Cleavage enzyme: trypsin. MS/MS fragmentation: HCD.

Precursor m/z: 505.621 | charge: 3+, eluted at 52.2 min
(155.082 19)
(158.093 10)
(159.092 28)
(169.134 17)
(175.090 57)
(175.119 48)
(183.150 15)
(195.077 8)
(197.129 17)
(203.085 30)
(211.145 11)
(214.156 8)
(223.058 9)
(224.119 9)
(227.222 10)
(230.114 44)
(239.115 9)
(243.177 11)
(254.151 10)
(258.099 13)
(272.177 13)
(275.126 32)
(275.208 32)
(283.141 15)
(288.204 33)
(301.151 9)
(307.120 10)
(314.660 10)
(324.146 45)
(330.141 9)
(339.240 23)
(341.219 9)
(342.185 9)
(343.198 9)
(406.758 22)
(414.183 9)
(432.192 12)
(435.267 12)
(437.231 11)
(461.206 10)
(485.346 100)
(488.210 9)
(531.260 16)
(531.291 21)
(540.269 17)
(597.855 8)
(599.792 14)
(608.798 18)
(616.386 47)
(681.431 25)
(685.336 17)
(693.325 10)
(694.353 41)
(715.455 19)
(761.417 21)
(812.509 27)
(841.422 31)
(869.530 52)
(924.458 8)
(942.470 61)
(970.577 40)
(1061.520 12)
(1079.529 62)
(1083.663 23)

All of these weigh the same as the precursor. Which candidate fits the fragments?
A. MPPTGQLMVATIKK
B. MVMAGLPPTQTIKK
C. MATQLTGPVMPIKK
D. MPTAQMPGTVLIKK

The answer is C, MATQLTGPVMPIKK.

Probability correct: 99%
Peak annotations:
a2 175.090
b2 203.085
y4++ 243.177
int GPV 254.151
y2 275.208
int ATQ-H2O 283.141
int ATQ 301.151
int PIK 339.240
int MPI 342.185
int TQL 343.198
y7++ 406.758
b4-H2O 414.183
b4 432.192
y8++ 435.267
y4 485.346
y11-NH3++ 597.855
y5 616.386
b7-H2O 685.336
y6 715.455
y7 812.509
y8 869.530
y9 970.577
y10 1083.663